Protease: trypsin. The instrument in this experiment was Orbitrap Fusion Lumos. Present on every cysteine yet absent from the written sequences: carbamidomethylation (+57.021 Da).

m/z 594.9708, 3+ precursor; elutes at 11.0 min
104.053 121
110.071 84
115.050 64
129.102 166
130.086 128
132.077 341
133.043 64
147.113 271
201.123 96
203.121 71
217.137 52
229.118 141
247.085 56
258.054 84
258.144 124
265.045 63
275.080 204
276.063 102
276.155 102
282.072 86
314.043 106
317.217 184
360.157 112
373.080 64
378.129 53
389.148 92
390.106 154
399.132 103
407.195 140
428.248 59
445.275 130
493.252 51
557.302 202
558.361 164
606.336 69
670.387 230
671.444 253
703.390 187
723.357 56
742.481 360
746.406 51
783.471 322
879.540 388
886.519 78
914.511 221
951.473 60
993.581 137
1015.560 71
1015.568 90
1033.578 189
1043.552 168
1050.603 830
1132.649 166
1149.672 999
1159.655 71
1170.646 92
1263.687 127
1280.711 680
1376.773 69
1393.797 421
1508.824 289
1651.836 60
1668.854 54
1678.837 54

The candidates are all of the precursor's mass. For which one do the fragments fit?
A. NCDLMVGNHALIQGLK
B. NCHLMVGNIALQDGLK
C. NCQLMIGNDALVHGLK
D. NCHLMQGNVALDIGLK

A.

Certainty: confident
Ion assignments: 104.05 immonium M; 110.07 immonium H; 129.10 y1-H2O; 130.09 y1-NH3; 133.04 immonium C(cam); 147.11 y1; 201.12 int(DL-CO); 229.12 int(DL); 247.09 a2; 258.05 b2-NH3; 275.08 b2; 276.06 int(CD); 317.22 y3; 360.16 int(DLM); 373.08 b3-NH3; 389.15 int(CDL); 390.11 b3; 428.25 y4-NH3; 445.28 y4; 558.36 y5; 671.44 y6; 742.48 y7; 746.41 y14-NH3^2; 879.54 y8; 993.58 y9; 1033.58 y10-NH3; 1050.60 y10; 1132.65 y11-NH3; 1149.67 y11; 1263.69 y12-NH3; 1280.71 y12; 1376.77 y13-NH3; 1393.80 y13; 1508.82 y14; 1651.84 y15-NH3; 1668.85 y15